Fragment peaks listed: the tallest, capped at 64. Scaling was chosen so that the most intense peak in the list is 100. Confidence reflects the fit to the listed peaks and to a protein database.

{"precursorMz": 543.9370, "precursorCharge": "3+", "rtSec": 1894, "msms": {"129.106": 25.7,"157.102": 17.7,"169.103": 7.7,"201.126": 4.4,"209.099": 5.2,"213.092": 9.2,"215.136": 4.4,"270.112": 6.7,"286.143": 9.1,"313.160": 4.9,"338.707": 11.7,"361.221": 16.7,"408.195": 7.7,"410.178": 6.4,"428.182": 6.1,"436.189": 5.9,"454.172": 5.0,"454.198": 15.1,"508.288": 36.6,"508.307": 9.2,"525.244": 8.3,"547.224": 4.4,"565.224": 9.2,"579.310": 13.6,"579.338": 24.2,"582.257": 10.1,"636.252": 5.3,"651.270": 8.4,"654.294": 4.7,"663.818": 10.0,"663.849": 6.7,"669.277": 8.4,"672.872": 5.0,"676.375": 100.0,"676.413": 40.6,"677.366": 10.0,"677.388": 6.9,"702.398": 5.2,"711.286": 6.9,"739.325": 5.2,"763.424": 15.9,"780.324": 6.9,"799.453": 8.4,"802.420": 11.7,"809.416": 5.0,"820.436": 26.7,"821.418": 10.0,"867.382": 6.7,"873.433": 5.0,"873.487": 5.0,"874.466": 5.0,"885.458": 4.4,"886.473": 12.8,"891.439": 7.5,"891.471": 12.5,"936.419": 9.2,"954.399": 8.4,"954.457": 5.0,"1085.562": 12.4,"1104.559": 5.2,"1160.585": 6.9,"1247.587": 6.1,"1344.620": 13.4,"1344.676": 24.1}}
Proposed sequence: GVEPSGPDAGSPAFSVR
Probability correct: 99%
PTMs: none
Calculated monoisotopic mass: 1628.7794 Da
Precursor mass error: +6.0 ppm
Explained intensity: 59%
Bond coverage: 11 of 16
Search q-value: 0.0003
Neutral mass: 1628.789 Da
Residues the ladder does not order: G1-V2, G6-D8, S15-R17
Fragment assignments: 129.11 [a2] | 157.10 [b2] | 213.09 [internal-PD] | 270.11 [internal-GPD] | 286.14 [b3] | 361.22 [y3] | 428.18 [internal-PDAGS] | 454.20 [internal-PSGPD] | 508.29 [y4] | 579.34 [y5] | 663.82 [y14-H2O++] | 676.38 [y6] | 677.39 [y6 isotope] | 739.33 [b8] | 763.42 [y7] | 802.42 [y8-H2O] | 820.44 [y8] | 867.38 [b10] | 873.43 [y9-H2O] | 874.47 [y9-NH3] | 891.47 [y9] | 936.42 [b11-H2O] | 954.40 [b11] | 1085.56 [y11-H2O] | 1160.59 [y12] | 1247.59 [y13] | 1344.68 [y14]

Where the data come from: The study covers Arabidopsis thaliana and Zea mays. Peptides were generated by digestion with trypsin. The peptides were measured on TripleTOF 5600.